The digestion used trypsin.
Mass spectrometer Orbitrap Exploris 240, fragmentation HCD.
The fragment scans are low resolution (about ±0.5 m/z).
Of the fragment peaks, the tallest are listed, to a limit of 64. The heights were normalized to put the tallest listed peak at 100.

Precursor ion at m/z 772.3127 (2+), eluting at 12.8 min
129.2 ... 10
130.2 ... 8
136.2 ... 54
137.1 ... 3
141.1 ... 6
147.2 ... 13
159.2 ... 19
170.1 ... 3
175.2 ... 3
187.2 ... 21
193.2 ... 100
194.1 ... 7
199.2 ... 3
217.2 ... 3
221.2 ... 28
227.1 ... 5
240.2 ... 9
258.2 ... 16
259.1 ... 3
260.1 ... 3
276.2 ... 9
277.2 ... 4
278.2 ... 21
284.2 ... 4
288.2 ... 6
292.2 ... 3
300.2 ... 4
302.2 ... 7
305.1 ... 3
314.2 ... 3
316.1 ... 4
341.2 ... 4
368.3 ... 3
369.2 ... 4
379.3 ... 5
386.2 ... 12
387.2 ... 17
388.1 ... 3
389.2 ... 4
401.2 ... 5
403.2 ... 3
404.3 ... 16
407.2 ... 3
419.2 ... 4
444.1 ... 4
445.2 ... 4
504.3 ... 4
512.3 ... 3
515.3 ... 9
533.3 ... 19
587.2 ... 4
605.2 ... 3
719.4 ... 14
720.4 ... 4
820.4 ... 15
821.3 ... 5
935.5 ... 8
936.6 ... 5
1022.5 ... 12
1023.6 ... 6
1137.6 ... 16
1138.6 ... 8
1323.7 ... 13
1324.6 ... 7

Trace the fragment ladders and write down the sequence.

Given a precursor m/z of 772.3127 and a charge of 2+, the neutral mass equals 1542.611 Da.

y ladder as read from the C-terminus, with water plus a proton (19.018) as the base:
y1 147.2: +128.2 = K/Q
y2 276.2: +129.0 = E
y3 404.3: +128.1 = K/Q
y4 533.3: +129.0 = E
y5 719.4: +186.1 = W
y6 820.4: +101.0 = T
y7 935.5: +115.1 = D
y8 1022.5: +87.0 = S
y9 1137.6: +115.1 = D
y? 1323.7: +186.1 = a gap, perhaps W, or A + D, or E + G, or S + V
What remains between the final y ion and the whole peptide (MH+)? 219.9 = a gap, perhaps G + Y

Start at 1.007 (a proton) and follow the b series from the N-terminus:
b2 221.2: +220.2 = a gap, perhaps G + Y
b3 278.2: +57.0 = G
b4 407.2: +129.0 = E

These singly charged ions give only part of the sequence: {220.2}GEDSDTWE(K/Q)E(K/Q).

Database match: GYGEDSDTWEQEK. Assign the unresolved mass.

GY weighs 220.085, for the gap of 220.2.
Total: 1542.611 Da calculated, 1542.611 Da from the precursor.

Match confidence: 0.99
Fragment annotation: y1-H2O+ = 129.2 | Imm-Y = 136.2 | y1+ = 147.2 | Imm-W = 159.2 | a2+ = 193.2 | b2+ = 221.2 | y2-H2O+ = 258.2 | b3-H2O+ = 260.1 | y2+ = 276.2 | b3+ = 278.2 | a4+ = 379.3 | y3-H2O+ = 386.2 | y3-NH3+ = 387.2 | y3-NH3+ isotope = 388.1 | b4-H2O+ = 389.2 | y3+ = 404.3 | b4+ = 407.2 | b5-H2O+ = 504.3 | y4-H2O+ = 515.3 | y4+ = 533.3 | y5+ = 719.4 | y5+ isotope = 720.4 | y6+ = 820.4 | y6+ isotope = 821.3 | y7+ = 935.5 | y7+ isotope = 936.6 | y8+ = 1022.5 | y8+ isotope = 1023.6 | y9+ = 1137.6 | y9+ isotope = 1138.6 | y11+ = 1323.7 | y11+ isotope = 1324.6